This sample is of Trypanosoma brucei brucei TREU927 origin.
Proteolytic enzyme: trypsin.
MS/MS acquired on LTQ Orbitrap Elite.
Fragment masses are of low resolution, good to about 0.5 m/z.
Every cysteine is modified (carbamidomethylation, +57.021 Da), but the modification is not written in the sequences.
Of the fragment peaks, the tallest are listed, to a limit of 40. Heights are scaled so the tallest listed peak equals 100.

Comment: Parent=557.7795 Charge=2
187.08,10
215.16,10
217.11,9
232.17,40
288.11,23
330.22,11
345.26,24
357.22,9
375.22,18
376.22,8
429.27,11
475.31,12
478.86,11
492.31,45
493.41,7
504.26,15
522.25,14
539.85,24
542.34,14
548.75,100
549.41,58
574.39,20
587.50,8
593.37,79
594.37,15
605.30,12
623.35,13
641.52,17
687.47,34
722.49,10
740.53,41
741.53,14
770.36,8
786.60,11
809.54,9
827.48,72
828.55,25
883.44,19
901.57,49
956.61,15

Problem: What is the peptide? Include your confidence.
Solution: TGESFTFIGR
Assignment confidence: 99%

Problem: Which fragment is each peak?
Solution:
ion	m/z
y2	232.17
y3	345.26
y4	492.31
y5	593.37
y6	740.53
y7	827.48
y8	956.61
y8++	478.86
b3	288.11
b4	375.22
b5	522.25
b6	623.35
b7	770.36
b8	883.44
y2-NH3	215.16
y4-NH3	475.31
b4-H2O	357.22
b5-H2O	504.26
b6-H2O	605.30
precursor-H2O++	548.75
y4 13C	493.41
y5 13C	594.37
y6 13C	741.53
y7 13C	828.55

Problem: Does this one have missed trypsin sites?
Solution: None.

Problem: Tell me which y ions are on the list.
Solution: y2, y3, y4, y5, y6, y7 and y8.

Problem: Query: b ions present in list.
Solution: b3, b4, b5, b6, b7 and b8.